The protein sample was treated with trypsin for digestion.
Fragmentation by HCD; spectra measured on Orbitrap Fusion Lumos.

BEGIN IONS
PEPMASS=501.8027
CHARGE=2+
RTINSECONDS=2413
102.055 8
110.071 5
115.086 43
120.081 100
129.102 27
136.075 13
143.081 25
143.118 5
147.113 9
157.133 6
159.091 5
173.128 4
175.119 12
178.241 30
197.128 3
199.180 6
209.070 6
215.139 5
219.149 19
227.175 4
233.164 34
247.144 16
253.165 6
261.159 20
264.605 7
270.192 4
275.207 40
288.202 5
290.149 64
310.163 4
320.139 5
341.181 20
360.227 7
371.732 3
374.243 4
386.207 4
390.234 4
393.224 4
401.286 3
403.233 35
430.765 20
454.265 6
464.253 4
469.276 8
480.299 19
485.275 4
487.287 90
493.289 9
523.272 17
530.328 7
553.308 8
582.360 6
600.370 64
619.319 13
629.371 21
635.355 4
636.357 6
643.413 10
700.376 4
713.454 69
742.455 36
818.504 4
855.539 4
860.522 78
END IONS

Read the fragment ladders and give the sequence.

Precursor neutral mass is 1001.591 Da (m/z 501.8027, charge state 2+).

Reading the y ions from the C-terminus, with water plus a proton (19.018) as the start:
y1 147.113: +128.095 = K
y2 275.207: +128.094 = K
y3 390.234: +115.027 = D
y4 487.287: +97.053 = P
y5 600.370: +113.083 = L/I
y6 713.454: +113.084 = L/I
y7 860.522: +147.068 = F
Subtract the last y ion from the whole peptide (MH+): 142.08 = tentatively A + A

b series (read from the N-terminus; start 1.007, a proton):
b? 143.081: +142.074 = tentatively A + A
b? 290.149: +147.068 = F
b? 403.233: +113.084 = L/I

That gives {142.074}FLLPDKK; these steps do not settle the rest. L = Leu or Ile.

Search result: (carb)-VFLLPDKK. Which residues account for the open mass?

142.074: (carb)-V, 142.074 by calculation
Whole peptide: calculated 1001.591 Da, measured 1001.591.

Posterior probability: 85%
Assigned peaks: 120.081 imm. F, 487.287 y4, 860.522 y7, 713.454 y6, 290.149 b2, 600.370 y5, 115.086 a1, 275.207 y2, 403.233 b3, 233.164 internal FL-CO, 129.102 y1-H2O, 143.081 b1, 261.159 internal FL, 341.181 internal PDK, 430.765 y7++, 493.289 precursor-NH3++, 147.113 y1, 469.276 y4-H2O, 199.180 internal LL-CO, 582.360 y5-H2O, 454.265 internal LPDK, 227.175 internal LL, 374.243 internal FLL, 390.234 y3